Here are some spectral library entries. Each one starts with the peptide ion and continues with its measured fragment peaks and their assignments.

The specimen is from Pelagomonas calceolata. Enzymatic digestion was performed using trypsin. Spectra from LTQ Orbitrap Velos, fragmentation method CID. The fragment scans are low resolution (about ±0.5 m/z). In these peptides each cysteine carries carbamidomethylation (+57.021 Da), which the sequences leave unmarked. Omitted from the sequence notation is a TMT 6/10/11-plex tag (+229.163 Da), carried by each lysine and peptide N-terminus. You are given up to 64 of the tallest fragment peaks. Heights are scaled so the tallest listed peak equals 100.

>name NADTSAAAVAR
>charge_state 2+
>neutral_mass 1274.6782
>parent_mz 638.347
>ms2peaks
- 229.1 5
- 230.1 15
- 316.2 7 "a1"
- 328.4 6
- 342.0 13
- 344.2 20 "b1"
- 345.3 6 "y3"
- 350.6 3
- 386.2 20
- 387.1 14
- 395.3 8
- 415.3 10 "b2"
- 416.2 5
- 430.8 19
- 432.1 4
- 433.2 5
- 458.3 4
- 466.5 7
- 487.3 4 "y5"
- 513.3 5 "b3-NH3"
- 515.9 3
- 529.3 3
- 530.3 100 "b3"
- 531.2 22 "b3+i"
- 532.3 3
- 558.4 7 "y6"
- 587.2 3
- 607.9 7
- 645.4 4 "y7"
- 700.4 12 "b5-H2O"
- 701.4 4
- 702.4 6
- 718.4 6 "b5"
- 719.4 3 "b5+i"
- 746.5 94 "y8"
- 747.5 34 "y8+i"
- 748.5 8
- 771.5 4 "b6-H2O"
- 789.4 16 "b6"
- 790.6 4 "b6+i"
- 843.6 3
- 860.5 22 "b7"
- 861.5 25 "y9"
- 862.4 10 "y9+i"
- 914.4 3
- 915.6 3 "y10-NH3"
- 931.5 29 "b8"
- 932.5 28 "y10"
- 933.6 9 "y10+i"
- 1029.5 4
- 1030.6 15 "b9"
- 1031.6 9 "b9+i"
- 1046.6 9
- 1047.6 5
- 1100.6 4
- 1101.6 17 "b10"
- 1102.6 10 "b10+i"
- 1103.6 4
- 1117.6 17
- 1118.6 36
- 1119.6 27
- 1120.6 18
- 1121.6 18
- 1122.6 8
END
Match confidence: 0.99

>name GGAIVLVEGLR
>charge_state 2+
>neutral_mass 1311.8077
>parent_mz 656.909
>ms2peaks
- 230.1 14
- 286.3 6
- 287.2 11 "b1"
- 310.2 10
- 328.3 16
- 344.2 11 "b2"
- 345.2 73 "y3"
- 346.3 14
- 371.0 10
- 387.4 13 "a3"
- 415.2 39 "b3"
- 416.2 7 "b3+i"
- 420.2 9
- 457.2 10 "y4-NH3"
- 474.3 9 "y4"
- 500.3 11 "a4"
- 528.3 67 "b4"
- 529.2 18 "b4+i"
- 556.4 6 "y5-NH3"
- 573.3 9 "y5"
- 574.3 5
- 599.4 10 "a5"
- 617.5 6
- 624.7 12
- 625.6 6
- 626.5 16
- 627.4 100 "b5"
- 628.4 30 "b5+i"
- 629.4 10
- 686.6 18
- 687.4 8
- 739.5 6
- 740.5 89 "b6"
- 741.5 33 "b6+i"
- 742.5 9
- 781.2 6
- 785.5 31 "y7"
- 786.6 12 "y7+i"
- 787.7 5
- 839.6 52 "b7"
- 840.6 20 "b7+i"
- 898.6 16 "y8"
- 899.7 6 "y8+i"
- 940.7 5
- 968.6 58 "b8"
- 969.6 35 "y9"
- 970.5 12 "y9+i"
- 1025.6 24 "b9"
- 1026.6 28 "y10"
- 1027.7 13 "y10+i"
- 1083.8 21
- 1084.6 15
- 1085.9 7
- 1110.7 6 "a10"
- 1137.8 5
- 1138.7 12 "b10"
- 1139.9 7 "b10+i"
- 1154.7 31
- 1155.7 89
- 1156.6 55
- 1157.7 34
- 1158.9 35
- 1159.7 17
- 1160.8 5
END
Match confidence: 0.99

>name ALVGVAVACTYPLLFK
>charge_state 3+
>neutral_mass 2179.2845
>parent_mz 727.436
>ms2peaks
- 324.2 3
- 371.1 11
- 376.3 22 "y1"
- 420.4 19 "b7^2"
- 424.0 28 "y5^2"
- 456.0 36 "b8^2"
- 490.8 5
- 505.4 11 "y6^2 or y2-H2O"
- 518.4 5
- 523.4 44 "y2"
- 524.3 10 "y2+i"
- 532.0 36
- 536.4 5
- 541.0 19
- 561.6 4
- 577.4 13 "b10-H2O^2"
- 581.5 3
- 586.5 7 "b10^2"
- 606.6 6
- 613.5 8
- 614.3 6
- 636.5 16 "y3"
- 645.1 5
- 654.1 6
- 658.5 15
- 659.2 100 "b11-H2O^2"
- 660.1 7
- 668.0 12 "b11^2"
- 668.8 7
- 669.6 5
- 670.6 4
- 671.7 7
- 682.4 4
- 691.5 71
- 695.7 4
- 699.5 5
- 740.5 10 "b6"
- 749.5 5 "y4"
- 773.2 10 "b13^2"
- 824.1 4
- 829.9 59 "b14^2"
- 830.8 5
- 839.6 11 "b7"
- 840.7 5 "b7+i"
- 845.6 5
- 846.6 78 "y5"
- 847.7 30 "y5+i"
- 848.8 6
- 852.7 5
- 870.5 7
- 903.5 21
- 909.7 9
- 910.6 14 "b8"
- 911.8 5
- 937.4 4
- 1009.6 8 "y6"
- 1010.7 4 "y6+i"
- 1070.4 3
- 1084.6 3
- 1153.8 4 "b10-H2O"
- 1161.8 3
- 1291.8 5
- 1334.8 15 "b11"
- 1335.8 12 "b11+i"
END
Match confidence: 0.99

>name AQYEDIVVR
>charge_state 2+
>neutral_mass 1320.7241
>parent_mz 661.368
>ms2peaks
- 230.1 13
- 257.1 6 "y2-NH3"
- 301.2 11 "b1 or y5^2"
- 376.3 6
- 429.3 11 "b2"
- 433.3 7
- 447.3 4 "y7^2"
- 469.2 5
- 486.4 100 "y4"
- 487.3 25 "y4+i"
- 516.8 8
- 532.5 8
- 553.8 5
- 561.9 5
- 582.6 4
- 588.9 5
- 591.3 6
- 592.4 11 "b3"
- 593.4 4 "b3+i"
- 601.4 14 "y5"
- 602.4 7
- 603.4 5
- 609.4 9
- 614.6 8
- 615.6 8
- 618.6 6
- 624.0 7
- 625.3 5
- 628.4 17
- 629.2 7
- 631.5 5
- 633.5 5
- 635.1 7
- 699.5 4
- 703.5 5 "b4-H2O"
- 707.6 5
- 721.4 12 "b4"
- 722.4 5 "b4+i"
- 730.4 6 "y6"
- 835.5 5
- 836.5 96 "b5"
- 837.5 38 "b5+i"
- 838.5 7
- 893.6 8 "y7"
- 894.5 5 "y7+i"
- 913.3 13
- 914.5 8
- 915.8 7
- 949.5 20 "b6"
- 950.6 11 "b6+i"
- 1003.6 5 "y8-H2O"
- 1004.6 6 "y8-NH3"
- 1021.6 8 "y8"
- 1048.6 17 "b7"
- 1049.6 11 "b7+i"
- 1092.7 7
- 1093.6 5
- 1147.7 15 "b8"
- 1148.7 6 "b8+i"
- 1163.6 9
- 1164.7 28
- 1165.7 18
- 1166.7 10
- 1167.7 7
END
Match confidence: 0.99

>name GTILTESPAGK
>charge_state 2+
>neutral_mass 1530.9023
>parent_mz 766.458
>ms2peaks
- 230.1 19
- 287.2 8 "b1"
- 344.3 9
- 360.2 14 "a2"
- 376.3 23 "y1"
- 388.3 38 "b2"
- 433.4 33 "y2"
- 443.3 7
- 457.4 8
- 473.3 23 "a3"
- 501.3 59 "b3"
- 502.5 10 "b3+i"
- 504.4 8 "y3"
- 546.4 16
- 586.5 8 "a4"
- 600.4 7
- 601.4 94 "y4"
- 602.4 25 "y4+i"
- 614.4 52 "b4"
- 615.4 17 "b4+i"
- 616.5 12
- 671.7 10
- 687.4 10
- 688.4 100 "y5"
- 689.5 26 "y5+i"
- 697.5 6 "b5-H2O"
- 715.5 26 "b5"
- 716.5 10 "b5+i"
- 735.6 10
- 799.5 12 "y6-H2O"
- 800.5 9
- 816.6 11 "a6"
- 817.5 28 "y6"
- 818.5 12 "y6+i"
- 819.5 6
- 826.5 13 "b6-H2O"
- 827.5 7
- 844.5 58 "b6"
- 845.5 17 "b6+i"
- 903.6 7 "a7"
- 913.7 6 "b7-H2O"
- 918.6 62 "y7"
- 919.6 29 "y7+i"
- 931.6 49 "b7"
- 932.6 21 "b7+i"
- 985.5 11
- 986.5 7
- 1031.7 43 "y8"
- 1032.6 21 "y8+i"
- 1099.8 8 "b9"
- 1144.7 13 "y9"
- 1145.7 9 "y9+i"
- 1156.7 6 "b10"
- 1302.8 9
- 1303.8 7
- 1356.8 7
- 1357.9 8
- 1358.9 8
- 1373.8 26
- 1374.9 43
- 1375.8 31
- 1376.8 27
- 1377.8 21
- 1378.8 13
END
Match confidence: 0.99

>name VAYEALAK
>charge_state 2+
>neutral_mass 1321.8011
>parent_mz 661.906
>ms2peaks
- 230.1 99
- 301.2 38 "a1"
- 329.2 63 "b1"
- 330.2 10
- 376.3 98 "y1"
- 377.2 18 "y1+i"
- 400.3 60 "b2"
- 401.3 11 "b2+i"
- 416.0 25
- 447.3 67 "y2"
- 448.4 14 "y2+i"
- 489.4 34
- 504.4 10
- 535.3 18 "a3"
- 549.5 18
- 555.1 13
- 560.4 52 "y3"
- 561.4 15 "y3+i"
- 562.4 11
- 563.4 44 "b3"
- 564.4 13 "b3+i"
- 583.6 14
- 596.2 23
- 602.5 11
- 603.9 10
- 614.4 14 "y4-NH3"
- 617.5 16
- 623.0 16
- 624.9 11
- 628.1 11
- 630.6 23
- 631.4 100 "y4"
- 632.4 28 "y4+i"
- 634.6 11
- 664.4 12 "a4"
- 680.1 29
- 692.4 81 "b4"
- 693.4 29 "b4+i"
- 715.7 17
- 718.5 11
- 760.5 48 "y5"
- 761.5 18 "y5+i"
- 763.4 62 "b5"
- 764.4 25 "b5+i"
- 793.2 19
- 842.8 19
- 876.5 48 "b6"
- 877.5 22 "b6+i"
- 905.5 19 "y6-H2O"
- 906.4 11 "y6-H2O+i"
- 923.5 59 "y6"
- 924.6 26 "y6+i"
- 947.6 33 "b7"
- 948.5 22 "b7+i"
- 994.6 83 "y7"
- 995.6 41 "y7+i"
- 1093.7 20
- 1094.7 14
- 1164.7 25
- 1165.7 81
- 1166.7 44
- 1167.7 30
- 1168.7 29
- 1169.7 15
END
Match confidence: 0.99